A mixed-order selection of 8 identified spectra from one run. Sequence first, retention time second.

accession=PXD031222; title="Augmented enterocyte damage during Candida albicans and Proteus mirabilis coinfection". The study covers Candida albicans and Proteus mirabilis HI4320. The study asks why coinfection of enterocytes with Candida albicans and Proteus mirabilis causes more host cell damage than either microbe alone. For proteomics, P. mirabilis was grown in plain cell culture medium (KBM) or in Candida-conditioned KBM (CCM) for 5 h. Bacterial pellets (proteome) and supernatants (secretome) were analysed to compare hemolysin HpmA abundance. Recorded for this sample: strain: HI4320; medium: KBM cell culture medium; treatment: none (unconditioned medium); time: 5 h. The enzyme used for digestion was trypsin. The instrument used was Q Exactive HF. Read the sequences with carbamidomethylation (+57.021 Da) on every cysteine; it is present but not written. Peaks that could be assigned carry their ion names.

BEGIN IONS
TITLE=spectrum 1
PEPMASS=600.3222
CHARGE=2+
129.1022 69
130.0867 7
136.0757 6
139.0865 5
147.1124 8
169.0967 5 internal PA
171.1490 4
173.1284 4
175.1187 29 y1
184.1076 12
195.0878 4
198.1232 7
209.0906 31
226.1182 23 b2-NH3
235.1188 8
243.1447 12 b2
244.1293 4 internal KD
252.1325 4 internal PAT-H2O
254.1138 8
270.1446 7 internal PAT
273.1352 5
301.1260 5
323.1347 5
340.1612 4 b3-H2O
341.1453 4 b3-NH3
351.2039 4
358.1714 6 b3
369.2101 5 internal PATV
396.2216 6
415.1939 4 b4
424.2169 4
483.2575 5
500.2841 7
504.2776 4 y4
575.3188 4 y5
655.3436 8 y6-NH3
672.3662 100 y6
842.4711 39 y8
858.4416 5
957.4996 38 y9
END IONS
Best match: NKDGIPATVER
Estimated confidence: 0.99
Could also be: none close
Elution time: 21.6 minutes

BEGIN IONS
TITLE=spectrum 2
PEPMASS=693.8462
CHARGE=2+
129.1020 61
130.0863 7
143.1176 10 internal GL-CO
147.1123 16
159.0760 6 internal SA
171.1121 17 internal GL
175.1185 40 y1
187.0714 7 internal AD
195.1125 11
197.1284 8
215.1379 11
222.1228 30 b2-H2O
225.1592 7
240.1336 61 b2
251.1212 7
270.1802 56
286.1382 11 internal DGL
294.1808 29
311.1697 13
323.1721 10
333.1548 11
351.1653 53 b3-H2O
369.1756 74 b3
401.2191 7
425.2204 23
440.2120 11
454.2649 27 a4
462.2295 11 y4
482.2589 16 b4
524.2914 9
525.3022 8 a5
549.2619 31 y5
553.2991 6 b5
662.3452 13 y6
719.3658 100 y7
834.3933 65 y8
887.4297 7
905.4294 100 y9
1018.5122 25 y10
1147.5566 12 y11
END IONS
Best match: (-17.03)-QKEIADGLSSAER
Estimated confidence: 0.99
Could also be: none close
Elution time: 46.0 minutes

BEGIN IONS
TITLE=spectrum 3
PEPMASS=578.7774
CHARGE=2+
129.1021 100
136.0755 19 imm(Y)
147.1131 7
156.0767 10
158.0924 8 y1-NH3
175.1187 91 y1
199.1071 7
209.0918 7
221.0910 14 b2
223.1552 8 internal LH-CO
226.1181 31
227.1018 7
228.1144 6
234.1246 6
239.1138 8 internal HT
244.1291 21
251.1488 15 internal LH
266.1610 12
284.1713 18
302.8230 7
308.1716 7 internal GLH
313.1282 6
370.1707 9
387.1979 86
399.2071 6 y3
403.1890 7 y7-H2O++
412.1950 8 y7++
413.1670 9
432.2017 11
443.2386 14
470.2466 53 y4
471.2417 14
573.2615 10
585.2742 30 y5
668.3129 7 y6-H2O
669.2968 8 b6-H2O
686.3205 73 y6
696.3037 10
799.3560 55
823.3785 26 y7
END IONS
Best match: YGLHTDASHR
Estimated confidence: 0.99
Could also be: none close
Elution time: 17.5 minutes

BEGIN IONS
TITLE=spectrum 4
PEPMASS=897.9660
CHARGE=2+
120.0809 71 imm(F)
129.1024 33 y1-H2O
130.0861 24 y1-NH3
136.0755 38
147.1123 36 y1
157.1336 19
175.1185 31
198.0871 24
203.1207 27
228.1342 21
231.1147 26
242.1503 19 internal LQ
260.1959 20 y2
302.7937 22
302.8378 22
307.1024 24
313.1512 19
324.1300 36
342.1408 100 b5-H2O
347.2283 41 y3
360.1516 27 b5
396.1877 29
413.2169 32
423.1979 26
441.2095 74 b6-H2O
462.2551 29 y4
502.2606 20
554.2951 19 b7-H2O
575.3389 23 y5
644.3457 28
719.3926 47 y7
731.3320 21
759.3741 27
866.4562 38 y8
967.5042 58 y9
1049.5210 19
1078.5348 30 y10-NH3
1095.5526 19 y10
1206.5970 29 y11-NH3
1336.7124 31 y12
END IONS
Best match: SGGGTVLQQTFGSLDSLK
Estimated confidence: 0.99
Could also be: none close
Elution time: 140.4 minutes

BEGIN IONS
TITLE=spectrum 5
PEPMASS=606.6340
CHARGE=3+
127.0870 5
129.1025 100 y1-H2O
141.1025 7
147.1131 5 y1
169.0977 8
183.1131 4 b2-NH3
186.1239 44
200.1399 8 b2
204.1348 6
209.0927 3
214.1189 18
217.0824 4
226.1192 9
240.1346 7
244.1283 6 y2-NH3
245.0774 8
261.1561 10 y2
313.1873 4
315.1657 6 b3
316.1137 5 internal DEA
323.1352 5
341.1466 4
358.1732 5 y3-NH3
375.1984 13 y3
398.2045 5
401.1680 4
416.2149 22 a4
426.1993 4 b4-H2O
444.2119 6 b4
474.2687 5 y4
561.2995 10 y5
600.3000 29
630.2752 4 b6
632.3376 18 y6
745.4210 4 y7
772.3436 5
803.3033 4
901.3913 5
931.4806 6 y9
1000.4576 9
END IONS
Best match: AKDEADEKDAIASVNNK
Estimated confidence: 0.99
Could also be: none close
Elution time: 20.5 minutes

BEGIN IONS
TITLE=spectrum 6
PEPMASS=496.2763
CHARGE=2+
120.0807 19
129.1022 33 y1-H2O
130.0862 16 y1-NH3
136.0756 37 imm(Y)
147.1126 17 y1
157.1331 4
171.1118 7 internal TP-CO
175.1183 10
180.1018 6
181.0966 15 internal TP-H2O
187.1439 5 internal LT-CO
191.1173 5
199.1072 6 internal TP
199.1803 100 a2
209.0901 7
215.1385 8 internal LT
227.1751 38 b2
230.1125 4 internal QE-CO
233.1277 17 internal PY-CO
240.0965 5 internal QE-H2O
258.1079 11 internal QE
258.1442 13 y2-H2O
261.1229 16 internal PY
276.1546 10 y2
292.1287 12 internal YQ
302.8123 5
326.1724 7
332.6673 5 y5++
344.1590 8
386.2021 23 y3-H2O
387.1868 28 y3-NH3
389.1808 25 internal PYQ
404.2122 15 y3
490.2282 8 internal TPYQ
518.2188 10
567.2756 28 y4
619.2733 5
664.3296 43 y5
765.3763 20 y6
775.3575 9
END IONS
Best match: LLTPYQEK
Estimated confidence: 0.99
Could also be: none close
Elution time: 30.4 minutes

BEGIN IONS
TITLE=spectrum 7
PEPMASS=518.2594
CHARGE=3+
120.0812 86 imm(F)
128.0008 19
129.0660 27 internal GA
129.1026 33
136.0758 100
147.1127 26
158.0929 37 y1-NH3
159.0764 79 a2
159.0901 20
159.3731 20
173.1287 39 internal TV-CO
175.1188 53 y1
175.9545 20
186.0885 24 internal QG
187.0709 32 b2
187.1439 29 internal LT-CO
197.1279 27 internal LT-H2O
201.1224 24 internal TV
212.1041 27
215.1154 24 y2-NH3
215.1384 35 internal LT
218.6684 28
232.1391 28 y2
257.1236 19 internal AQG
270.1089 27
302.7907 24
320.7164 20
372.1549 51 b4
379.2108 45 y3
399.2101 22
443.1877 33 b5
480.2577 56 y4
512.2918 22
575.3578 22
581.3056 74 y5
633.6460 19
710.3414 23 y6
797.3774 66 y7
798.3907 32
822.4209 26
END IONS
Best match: DAQGALTVSETTFGR
Estimated confidence: 0.99
Could also be: none close
Elution time: 79.8 minutes

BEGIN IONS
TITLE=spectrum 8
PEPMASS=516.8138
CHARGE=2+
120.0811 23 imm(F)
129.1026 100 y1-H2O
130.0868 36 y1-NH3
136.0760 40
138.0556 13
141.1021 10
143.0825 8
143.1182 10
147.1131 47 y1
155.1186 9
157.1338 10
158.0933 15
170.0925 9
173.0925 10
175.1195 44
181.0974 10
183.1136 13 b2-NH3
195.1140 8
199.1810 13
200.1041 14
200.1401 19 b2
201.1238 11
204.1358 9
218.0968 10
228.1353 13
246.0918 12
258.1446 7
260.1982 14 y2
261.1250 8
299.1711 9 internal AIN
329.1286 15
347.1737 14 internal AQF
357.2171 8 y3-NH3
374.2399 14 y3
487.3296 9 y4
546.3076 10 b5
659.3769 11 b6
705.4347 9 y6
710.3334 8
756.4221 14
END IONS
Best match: KAQFAINLK
Estimated confidence: 0.99
Could also be: none close
Elution time: 38.0 minutes